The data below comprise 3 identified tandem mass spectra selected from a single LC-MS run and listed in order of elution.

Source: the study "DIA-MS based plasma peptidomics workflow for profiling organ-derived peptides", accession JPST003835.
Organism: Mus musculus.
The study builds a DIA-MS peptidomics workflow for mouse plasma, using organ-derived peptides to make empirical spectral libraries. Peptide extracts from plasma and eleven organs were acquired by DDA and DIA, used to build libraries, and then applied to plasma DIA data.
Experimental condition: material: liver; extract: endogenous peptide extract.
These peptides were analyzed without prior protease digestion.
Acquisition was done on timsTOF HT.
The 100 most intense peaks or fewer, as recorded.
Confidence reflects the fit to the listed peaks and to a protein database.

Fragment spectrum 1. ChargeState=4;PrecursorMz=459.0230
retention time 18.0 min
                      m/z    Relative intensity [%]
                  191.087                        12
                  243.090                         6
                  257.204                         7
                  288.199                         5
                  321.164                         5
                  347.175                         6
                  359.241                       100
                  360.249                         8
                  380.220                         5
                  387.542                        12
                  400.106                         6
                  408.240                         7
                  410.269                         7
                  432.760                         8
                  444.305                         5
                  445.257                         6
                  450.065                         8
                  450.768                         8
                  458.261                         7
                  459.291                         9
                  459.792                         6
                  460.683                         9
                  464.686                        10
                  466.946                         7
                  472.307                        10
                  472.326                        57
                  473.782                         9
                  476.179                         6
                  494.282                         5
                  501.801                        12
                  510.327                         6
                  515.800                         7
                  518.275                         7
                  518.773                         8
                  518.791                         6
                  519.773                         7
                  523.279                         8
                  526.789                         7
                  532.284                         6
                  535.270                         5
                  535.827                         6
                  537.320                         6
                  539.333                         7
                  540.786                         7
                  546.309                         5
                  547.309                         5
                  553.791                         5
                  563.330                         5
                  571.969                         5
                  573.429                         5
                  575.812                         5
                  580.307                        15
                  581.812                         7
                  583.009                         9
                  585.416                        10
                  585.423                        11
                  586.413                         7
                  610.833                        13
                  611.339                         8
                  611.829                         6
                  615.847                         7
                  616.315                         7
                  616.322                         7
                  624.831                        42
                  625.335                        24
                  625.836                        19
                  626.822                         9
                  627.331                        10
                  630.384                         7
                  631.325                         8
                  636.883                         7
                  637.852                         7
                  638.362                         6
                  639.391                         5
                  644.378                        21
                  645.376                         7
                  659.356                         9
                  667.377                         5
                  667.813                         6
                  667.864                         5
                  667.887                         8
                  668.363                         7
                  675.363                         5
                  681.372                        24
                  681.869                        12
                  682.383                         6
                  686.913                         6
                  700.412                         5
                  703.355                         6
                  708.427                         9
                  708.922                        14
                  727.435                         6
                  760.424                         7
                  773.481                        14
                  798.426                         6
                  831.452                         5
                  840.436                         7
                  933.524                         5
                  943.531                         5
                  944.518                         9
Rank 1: SMAKKYNRTPALIALR
Chance of being right: 99%
Measured neutral mass: 1832.063 Da
Residues whose order the peaks leave open: S1-K4, Y6-T9, P10-A11, A14-R16
Ion assignments: a2 at 191.087, y3 at 359.241, y4 at 472.326, b9 2+ at 540.786, b5 at 546.309, b10-H2O 2+ at 580.307, y5 at 585.416, b11-NH3 2+ at 616.315, b11 2+ at 624.831, b11 2+ isotope at 625.335, b11 2+ 2nd isotope at 625.836, y11 2+ at 644.378, b12 2+ at 681.372, b12 2+ isotope at 681.869, y12 2+ at 708.427, y12 2+ isotope at 708.922

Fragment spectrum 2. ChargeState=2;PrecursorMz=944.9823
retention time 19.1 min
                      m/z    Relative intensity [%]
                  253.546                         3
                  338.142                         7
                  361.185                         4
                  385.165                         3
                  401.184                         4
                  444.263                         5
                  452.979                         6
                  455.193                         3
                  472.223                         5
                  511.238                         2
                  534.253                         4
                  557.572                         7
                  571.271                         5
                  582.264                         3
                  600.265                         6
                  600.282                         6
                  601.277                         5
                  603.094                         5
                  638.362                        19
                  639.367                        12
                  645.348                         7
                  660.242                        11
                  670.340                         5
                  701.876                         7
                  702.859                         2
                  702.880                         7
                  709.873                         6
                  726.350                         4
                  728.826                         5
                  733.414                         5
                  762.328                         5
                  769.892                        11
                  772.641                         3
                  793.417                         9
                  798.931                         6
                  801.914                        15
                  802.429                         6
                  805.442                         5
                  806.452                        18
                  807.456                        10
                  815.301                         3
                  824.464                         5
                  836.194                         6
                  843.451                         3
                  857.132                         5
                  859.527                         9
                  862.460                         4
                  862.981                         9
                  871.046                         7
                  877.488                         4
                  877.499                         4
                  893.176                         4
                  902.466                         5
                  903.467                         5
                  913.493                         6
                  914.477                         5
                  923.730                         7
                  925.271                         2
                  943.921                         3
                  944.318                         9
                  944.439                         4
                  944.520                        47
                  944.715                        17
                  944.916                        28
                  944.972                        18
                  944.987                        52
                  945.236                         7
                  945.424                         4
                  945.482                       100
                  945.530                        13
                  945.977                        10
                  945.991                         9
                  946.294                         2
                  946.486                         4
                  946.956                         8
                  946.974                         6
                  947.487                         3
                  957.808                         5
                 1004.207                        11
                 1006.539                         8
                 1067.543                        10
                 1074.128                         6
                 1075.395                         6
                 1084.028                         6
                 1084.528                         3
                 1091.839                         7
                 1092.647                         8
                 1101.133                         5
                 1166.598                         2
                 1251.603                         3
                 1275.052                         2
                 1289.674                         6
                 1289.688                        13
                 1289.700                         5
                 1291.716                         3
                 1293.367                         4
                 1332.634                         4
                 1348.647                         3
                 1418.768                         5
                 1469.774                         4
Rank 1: SAQGGAQPSVEAPAPPRPTA
Chance of being right: 99%
Measured neutral mass: 1887.950 Da
Residues whose order the peaks leave open: S1-Q3, P8-V10, P13-A14, R17-A20
Ion assignments: b5 at 401.184, y4 at 444.263, b6-NH3 at 455.193, b6 at 472.223, b7-H2O at 582.264, b7 at 600.282, y6 at 638.362, y6 isotope at 639.367, y13 2+ at 645.348, y17-NH3 2+ at 793.417, y17 2+ at 801.914, y8 at 806.452, y8 isotope at 807.456, y9 at 877.488, parent 2+ at 944.987, parent 2+ isotope at 945.482, parent 2+ 2nd isotope at 945.977, parent 2+ 2nd isotope at 945.991, parent 2+ 3rd isotope at 946.486, y10 at 1006.539, b14 at 1251.603, y13 at 1289.688, b15 at 1348.647

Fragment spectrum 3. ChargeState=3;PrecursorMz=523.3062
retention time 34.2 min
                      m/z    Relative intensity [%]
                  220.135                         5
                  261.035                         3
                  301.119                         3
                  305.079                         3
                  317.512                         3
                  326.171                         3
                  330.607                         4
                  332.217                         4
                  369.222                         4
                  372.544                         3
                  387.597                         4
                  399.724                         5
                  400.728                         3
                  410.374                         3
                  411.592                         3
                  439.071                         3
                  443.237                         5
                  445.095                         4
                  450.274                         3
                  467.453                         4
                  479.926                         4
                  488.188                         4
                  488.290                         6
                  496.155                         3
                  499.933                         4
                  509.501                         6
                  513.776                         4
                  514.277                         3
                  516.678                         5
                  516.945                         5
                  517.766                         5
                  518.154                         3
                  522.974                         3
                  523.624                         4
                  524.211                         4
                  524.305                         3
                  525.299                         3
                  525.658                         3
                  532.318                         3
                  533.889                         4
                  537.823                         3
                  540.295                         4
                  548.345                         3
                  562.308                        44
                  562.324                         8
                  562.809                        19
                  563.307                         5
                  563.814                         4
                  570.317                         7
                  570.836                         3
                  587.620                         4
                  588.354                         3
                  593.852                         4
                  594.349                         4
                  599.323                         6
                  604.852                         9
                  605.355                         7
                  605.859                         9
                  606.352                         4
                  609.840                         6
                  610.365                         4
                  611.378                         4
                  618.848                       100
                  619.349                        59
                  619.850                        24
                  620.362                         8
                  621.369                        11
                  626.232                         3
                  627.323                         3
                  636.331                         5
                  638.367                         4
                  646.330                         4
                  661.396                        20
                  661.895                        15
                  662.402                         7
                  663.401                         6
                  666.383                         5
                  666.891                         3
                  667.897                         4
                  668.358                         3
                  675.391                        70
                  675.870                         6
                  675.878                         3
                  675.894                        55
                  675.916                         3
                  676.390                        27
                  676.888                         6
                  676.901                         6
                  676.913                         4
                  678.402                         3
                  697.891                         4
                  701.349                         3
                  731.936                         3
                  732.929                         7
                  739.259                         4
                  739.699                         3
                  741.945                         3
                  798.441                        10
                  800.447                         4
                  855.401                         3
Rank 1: RVGKHGYPIDLLLS
Chance of being right: 90%
Measured neutral mass: 1566.897 Da
Residues whose order the peaks leave open: R1-Y7, P8-D10
Ion assignments: internal PID at 326.171, y3 at 332.217, b7 2+ at 399.724, b10 2+ at 562.308, b10 2+ isotope at 562.809, b10 2+ 2nd isotope at 563.307, b10 2+ 3rd isotope at 563.814, b11-H2O 2+ at 609.840, b11 2+ at 618.848, b11 2+ isotope at 619.349, b11 2+ 2nd isotope at 619.850, b12-H2O 2+ at 666.383, b12 2+ at 675.391, b12 2+ isotope at 675.894, b12 2+ 2nd isotope at 676.390, b12 2+ 3rd isotope at 676.888, y13-NH3 2+ at 697.891, b13 2+ at 731.936, b7 at 798.441